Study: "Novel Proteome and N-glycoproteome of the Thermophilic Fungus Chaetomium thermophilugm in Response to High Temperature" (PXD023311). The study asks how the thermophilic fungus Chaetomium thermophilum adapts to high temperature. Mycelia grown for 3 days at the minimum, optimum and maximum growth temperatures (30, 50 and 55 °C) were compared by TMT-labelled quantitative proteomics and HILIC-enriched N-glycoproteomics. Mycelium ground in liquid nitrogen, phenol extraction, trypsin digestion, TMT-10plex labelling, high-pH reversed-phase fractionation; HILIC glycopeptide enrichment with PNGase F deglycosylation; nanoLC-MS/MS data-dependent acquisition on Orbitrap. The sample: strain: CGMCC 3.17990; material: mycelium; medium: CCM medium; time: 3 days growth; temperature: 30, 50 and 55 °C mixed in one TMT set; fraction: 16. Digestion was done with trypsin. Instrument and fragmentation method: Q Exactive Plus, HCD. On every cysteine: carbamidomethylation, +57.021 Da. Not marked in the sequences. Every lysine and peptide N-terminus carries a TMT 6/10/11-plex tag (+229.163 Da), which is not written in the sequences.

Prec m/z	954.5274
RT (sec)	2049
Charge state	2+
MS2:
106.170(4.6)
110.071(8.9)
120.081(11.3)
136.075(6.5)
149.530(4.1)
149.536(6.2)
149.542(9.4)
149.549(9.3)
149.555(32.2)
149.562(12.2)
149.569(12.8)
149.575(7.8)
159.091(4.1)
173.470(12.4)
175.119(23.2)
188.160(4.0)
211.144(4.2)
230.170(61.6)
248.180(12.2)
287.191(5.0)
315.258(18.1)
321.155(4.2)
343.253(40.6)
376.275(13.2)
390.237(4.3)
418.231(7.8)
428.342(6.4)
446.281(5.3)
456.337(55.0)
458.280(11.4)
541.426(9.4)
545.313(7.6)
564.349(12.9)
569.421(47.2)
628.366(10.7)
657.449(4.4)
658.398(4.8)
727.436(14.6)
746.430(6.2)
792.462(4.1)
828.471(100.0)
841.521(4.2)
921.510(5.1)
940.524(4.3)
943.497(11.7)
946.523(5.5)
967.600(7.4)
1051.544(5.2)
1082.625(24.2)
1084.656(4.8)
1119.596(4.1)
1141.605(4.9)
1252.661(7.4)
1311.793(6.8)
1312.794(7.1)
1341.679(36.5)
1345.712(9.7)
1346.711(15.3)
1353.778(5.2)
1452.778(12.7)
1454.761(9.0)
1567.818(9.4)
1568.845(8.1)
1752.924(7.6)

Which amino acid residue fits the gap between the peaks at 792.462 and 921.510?
Between the peaks lies a gap of 129.048, matching glutamate (E), for which the residue mass is 129.043.

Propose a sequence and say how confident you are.
1) IDSISIEELDLLYR, probability 99%

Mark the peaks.
136.075 Y immonium, 175.119 y1, 230.170 cleaved tag, 315.258 a1, 321.155 y2-NH3, 343.253 b1, 458.280 b2, 545.313 b3, 564.349 y4, 658.398 b4, 792.462 y6, 921.510 y7, 1346.711 y11-NH3
Likely interfering peptide: GMPIVLDADALLIVQNKPELVR/3 at m/z 954.90, with 418.231 b2, 628.366 b4, 727.436 b5, 1141.605 b9, 1311.793 y9